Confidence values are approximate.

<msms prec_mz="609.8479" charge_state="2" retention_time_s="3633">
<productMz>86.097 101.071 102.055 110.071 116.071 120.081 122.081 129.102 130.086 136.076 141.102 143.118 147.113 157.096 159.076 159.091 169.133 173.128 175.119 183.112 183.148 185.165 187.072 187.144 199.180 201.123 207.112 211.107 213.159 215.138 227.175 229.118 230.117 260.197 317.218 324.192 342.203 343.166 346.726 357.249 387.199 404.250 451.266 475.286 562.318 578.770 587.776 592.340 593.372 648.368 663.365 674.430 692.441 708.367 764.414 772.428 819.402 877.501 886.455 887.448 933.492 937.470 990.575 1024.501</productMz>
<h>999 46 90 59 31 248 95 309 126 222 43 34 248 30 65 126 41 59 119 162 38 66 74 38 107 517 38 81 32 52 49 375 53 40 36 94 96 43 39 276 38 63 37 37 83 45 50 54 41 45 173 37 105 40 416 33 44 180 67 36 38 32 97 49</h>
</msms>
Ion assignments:
m/z 147.113: y(1)
m/z 260.197: y(2)
m/z 317.218: y(3)
m/z 404.250: y(4)
m/z 475.286: y(5)
m/z 562.318: y(6)
m/z 663.365: y(7)
m/z 764.414: y(8)
m/z 877.501: y(9)
m/z 990.575: y(10)
m/z 229.118: b(2)
m/z 342.203: b(3)
m/z 129.102: y(1)-18
m/z 130.086: y(1)-17
m/z 211.107: b(2)-18
m/z 324.192: b(3)-18
m/z 102.055: a(1)
m/z 201.123: a(2)
m/z 159.076: internal SA
m/z 185.165: internal VL-28
m/z 187.144: internal LT-28
m/z 199.180: internal LL-28
m/z 213.159: internal VL
m/z 215.138: internal LT
m/z 227.175: internal LL
m/z 86.097: imm L/I
Assignment: EVLLTTSASGLK - 0.99
Modified residues: none
Calculated mass: 1217.6867 Da
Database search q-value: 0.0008
Observed mass: 1217.681 Da

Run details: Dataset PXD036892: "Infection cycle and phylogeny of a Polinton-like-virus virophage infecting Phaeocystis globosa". Recorded for this sample: method: Q Exactive HF. The proteins were cleaved with trypsin. Ion dissociation was performed by HCD.